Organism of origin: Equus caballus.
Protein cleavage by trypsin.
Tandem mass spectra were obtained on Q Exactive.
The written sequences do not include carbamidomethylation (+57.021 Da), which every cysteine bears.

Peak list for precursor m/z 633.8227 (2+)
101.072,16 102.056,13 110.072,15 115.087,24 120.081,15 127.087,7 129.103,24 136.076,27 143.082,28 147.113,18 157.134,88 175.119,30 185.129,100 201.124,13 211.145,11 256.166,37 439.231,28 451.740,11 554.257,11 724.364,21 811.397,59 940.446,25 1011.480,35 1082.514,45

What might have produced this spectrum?
1) ALAAESGLDTYR: firm

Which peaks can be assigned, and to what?
175.12: y1
439.23: y3
554.26: y4
724.36: y6
811.40: y7
940.45: y8
1011.48: y9
1082.51: y10
185.13: b2
256.17: b3
157.13: a2
115.09: internal AA-CO
143.08: internal AA
102.06: E immonium
136.08: Y immonium

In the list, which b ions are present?
b2 and b3.